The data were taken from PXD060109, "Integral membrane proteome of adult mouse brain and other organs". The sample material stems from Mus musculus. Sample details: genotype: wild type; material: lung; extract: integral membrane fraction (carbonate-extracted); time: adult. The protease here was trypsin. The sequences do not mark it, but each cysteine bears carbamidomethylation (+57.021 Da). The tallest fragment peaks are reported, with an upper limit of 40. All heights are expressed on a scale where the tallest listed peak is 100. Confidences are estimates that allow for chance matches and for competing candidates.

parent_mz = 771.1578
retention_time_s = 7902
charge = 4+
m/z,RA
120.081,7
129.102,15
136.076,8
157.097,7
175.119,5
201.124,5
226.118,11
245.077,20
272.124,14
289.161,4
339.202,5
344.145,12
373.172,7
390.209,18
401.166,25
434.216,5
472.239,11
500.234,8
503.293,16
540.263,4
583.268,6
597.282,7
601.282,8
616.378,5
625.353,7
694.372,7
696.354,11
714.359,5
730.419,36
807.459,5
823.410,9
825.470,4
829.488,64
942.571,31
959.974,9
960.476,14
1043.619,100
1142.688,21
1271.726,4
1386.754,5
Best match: VPSVEIVTPQLPTVEVEKEQLEMVEMK
Chance of being right: 0.60
Not ruled out: another sequence or form, probability 0.40
Observed mass: 3080.602 Da
Ion assignments: y16++ 959.974, b6 625.353, b8 +VT 825.470, y1-H2O 129.102, b8-H2O 807.459, y16++ iso1 960.476
Probably co-isolated: GVDEVTIVNILTNR, 2+, precursor 771.93. Ions: b2 157.097, y1 175.119, b3 272.124, y2 289.161, y3 390.209, b4 401.166, b5 500.234, y4 503.293, b6 601.282, y5 616.378, y6 730.419, y7 829.488, y8 942.571, y9 1043.619, y10 1142.688, y11 1271.726, y12 1386.754